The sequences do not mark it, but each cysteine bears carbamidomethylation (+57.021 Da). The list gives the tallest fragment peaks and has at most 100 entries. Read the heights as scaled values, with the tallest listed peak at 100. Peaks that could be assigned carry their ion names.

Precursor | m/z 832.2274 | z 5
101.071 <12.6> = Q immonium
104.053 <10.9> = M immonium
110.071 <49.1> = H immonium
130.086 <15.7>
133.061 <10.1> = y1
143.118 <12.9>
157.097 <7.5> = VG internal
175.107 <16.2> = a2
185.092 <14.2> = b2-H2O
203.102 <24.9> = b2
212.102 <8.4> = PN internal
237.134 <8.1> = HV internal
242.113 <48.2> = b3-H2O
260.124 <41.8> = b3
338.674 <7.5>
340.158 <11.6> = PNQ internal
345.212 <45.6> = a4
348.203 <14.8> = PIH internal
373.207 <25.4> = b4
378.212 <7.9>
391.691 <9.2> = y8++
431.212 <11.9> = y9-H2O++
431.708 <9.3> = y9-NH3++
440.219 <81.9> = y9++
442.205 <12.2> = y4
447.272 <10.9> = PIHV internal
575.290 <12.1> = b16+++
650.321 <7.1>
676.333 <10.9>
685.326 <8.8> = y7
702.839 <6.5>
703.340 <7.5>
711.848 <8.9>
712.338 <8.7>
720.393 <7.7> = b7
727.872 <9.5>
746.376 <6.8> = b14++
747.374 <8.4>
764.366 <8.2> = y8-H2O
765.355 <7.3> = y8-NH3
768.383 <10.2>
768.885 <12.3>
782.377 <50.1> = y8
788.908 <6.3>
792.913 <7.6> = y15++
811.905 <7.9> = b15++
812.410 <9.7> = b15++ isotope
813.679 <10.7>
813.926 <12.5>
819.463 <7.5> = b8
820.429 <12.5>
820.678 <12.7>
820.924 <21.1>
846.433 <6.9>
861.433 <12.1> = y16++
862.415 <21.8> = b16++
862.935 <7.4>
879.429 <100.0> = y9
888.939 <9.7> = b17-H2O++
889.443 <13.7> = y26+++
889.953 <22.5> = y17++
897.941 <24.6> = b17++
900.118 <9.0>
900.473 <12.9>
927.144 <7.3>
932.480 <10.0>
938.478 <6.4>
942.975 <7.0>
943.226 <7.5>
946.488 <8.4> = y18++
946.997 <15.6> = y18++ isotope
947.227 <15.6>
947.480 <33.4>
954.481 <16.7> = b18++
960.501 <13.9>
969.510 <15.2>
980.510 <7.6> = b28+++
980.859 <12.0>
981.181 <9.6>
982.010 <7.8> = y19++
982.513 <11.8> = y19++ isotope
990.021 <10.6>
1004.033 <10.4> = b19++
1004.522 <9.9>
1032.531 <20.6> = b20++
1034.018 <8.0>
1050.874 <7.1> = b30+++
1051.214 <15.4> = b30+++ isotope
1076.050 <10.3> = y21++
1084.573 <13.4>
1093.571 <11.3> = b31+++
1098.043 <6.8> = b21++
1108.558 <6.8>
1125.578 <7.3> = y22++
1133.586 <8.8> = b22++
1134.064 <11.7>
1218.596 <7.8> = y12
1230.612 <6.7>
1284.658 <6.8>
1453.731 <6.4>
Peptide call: TTGIPIHVFGTETHMTAIVGMALGHRPIPNQPPTAAHTAN
Estimated confidence: 99%
Formula: C183H290N54O53S2; Precursor mass error: -2.2 ppm; Bond coverage: 24 of 39; Taxon: Homo sapiens; Observed mass: 4156.101 Da; Residues whose order the peaks leave open: P5-H7, F9-H14, R26-I28, P29-N30, T34-A36, H37-A39

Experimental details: Organism of origin: Homo sapiens. Recorded for this sample: material: cultured cells; method: SILAC triplex (light, medium, heavy), Q Exactive HCD DDA; mixed cell types: embryonic stem cells, embryonic stem cell-derived MSC, bone marrow-derived MSC; extract: cytosolic protein fraction; fraction: 8. Tandem mass spectra were obtained by HCD.